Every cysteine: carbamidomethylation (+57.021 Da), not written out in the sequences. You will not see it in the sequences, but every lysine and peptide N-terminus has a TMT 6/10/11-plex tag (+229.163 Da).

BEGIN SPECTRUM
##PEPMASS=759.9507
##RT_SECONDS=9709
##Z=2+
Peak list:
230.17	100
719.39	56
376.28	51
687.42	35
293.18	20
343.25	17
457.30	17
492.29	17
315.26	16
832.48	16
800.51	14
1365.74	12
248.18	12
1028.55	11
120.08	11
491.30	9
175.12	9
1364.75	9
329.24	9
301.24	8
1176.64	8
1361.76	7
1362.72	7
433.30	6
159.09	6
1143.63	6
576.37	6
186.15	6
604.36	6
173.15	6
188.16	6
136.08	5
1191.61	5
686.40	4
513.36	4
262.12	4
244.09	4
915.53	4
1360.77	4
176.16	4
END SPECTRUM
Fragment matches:
y1 +K	376.28
y2 +D	491.30
y4 +PV	687.42
y5 +L	800.51
y6 +D	915.53
y8 +NF	1176.64
b1 +I	343.25
b2 +N	457.30
b3 +F	604.36
b4 +D	719.39
b5 +L	832.48
b8 +PVD	1143.63
a1	315.26
a3	576.37
internal NF	262.12
immonium F	120.08
cleaved tag	230.17
First choice: INFDLPVDK (almost certain)
Modifications: only the fixed ones; Calculated monoisotopic mass: 1517.8859 Da; Measured neutral mass: 1517.887 Da; Residues whose order the peaks leave open: P6-V7

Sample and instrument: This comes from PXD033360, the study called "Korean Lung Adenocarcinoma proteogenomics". The analysed material came from Homo sapiens. The sample: material: lung tissue; clinical group: never-smoker lung adenocarcinoma without EGFR or ALK alteration; extract: tryptic peptides, high-pH reversed-phase fraction, global proteome; fraction: 9. Proteolysis was carried out with trypsin. Fragmentation was carried out by HCD, with Q Exactive as the instrument.